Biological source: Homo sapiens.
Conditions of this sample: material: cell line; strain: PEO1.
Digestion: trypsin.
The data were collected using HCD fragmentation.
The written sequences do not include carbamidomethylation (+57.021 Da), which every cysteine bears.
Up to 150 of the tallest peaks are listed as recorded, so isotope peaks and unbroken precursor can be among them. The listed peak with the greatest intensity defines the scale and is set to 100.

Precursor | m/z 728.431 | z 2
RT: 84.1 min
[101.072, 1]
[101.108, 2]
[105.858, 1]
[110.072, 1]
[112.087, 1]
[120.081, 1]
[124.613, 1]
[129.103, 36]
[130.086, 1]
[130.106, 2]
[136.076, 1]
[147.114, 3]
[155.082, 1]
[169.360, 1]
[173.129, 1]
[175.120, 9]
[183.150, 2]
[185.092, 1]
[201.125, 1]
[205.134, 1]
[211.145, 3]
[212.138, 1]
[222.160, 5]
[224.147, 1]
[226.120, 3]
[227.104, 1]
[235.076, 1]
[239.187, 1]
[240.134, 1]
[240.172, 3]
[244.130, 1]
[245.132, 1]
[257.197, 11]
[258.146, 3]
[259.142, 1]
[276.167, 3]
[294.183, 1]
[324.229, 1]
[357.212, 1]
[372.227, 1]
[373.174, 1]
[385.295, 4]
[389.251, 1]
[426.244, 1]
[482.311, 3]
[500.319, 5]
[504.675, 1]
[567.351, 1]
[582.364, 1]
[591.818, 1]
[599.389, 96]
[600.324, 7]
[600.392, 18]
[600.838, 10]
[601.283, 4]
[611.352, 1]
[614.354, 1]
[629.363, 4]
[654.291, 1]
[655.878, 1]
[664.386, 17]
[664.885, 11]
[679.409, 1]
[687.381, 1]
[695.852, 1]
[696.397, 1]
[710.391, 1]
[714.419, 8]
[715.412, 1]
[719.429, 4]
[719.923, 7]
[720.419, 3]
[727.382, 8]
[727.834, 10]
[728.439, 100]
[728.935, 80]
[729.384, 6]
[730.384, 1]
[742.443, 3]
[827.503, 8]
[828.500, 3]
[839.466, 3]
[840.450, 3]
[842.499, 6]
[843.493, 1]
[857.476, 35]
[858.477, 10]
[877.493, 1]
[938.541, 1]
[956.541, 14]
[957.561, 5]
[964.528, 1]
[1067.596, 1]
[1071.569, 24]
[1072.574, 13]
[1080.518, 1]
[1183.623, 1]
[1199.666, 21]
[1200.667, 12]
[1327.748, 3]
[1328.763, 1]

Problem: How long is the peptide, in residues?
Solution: Its length is 12 residues.

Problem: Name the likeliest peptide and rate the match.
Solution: KKKDELDPLLTR
ID confidence: near certain
Alternatives: none

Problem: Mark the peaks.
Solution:
mz,ion
599.39,y5
857.48,b7
1071.57,y9
1199.67,y10
600.39,y5 M+1
664.39,y11^2+
956.54,y8
1072.57,y9 M+1
1200.67,y10 M+1
257.20,b2
664.89,y11^2+ M+1
858.48,b7 M+1
175.12,y1
827.50,y7
714.42,y6
719.92,p-17^2+
500.32,b4
719.43,p-18^2+
385.30,b3
629.36,b5
276.17,y2
482.31,b4-18
742.44,b6
1327.75,y11
839.47,b7-18
720.42,p-17^2+ M+1
240.17,b2-17
211.15,internal-PL
840.45,b7-17
828.50,y7 M+1
183.15,internal-PL-28
101.11,a1
239.19,b2-18
582.36,y5-17
372.23,y3-17
244.13,internal-KD
112.09,R-17 immonium
389.25,y3
611.35,b5-18
655.88,y11-17^2+
696.40,y6-18
938.54,y8-18
324.23,internal-PLL
259.14,y2-17
591.82,y10-17^2+
373.17,internal-KDE